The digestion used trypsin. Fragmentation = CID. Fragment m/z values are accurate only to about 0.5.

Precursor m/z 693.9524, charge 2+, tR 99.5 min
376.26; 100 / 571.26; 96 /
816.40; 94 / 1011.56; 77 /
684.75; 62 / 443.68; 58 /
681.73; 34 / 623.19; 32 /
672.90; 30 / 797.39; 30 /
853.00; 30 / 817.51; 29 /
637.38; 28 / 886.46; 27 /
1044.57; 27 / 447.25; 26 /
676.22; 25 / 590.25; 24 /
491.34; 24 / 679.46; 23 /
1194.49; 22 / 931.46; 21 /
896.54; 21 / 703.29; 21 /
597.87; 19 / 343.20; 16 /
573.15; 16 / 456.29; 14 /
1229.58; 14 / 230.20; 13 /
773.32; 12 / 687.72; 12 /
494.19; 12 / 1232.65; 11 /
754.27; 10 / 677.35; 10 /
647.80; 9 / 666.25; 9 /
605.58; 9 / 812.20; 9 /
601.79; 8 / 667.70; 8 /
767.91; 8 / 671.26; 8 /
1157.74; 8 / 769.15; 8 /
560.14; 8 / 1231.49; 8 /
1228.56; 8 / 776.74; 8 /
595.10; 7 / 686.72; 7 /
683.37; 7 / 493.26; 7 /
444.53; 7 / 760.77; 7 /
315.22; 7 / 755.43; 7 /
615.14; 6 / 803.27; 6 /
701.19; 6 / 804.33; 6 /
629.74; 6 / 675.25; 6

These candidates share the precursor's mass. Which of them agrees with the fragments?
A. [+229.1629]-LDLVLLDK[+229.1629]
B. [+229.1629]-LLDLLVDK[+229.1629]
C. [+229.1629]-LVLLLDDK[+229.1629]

B
The matched b and y ions number 8 for A, 14 for B and 6 for C.

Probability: 0.99
Ion assignments:
315.22	a1
343.20	b1
376.26	y1
456.29	b2
491.34	y2
571.26	b3
590.25	y3
684.75	precursor-H2O++
703.29	y4
797.39	b5
816.40	y5
817.51	y5 iso1
896.54	b6
931.46	y6
1011.56	b7
1044.57	y7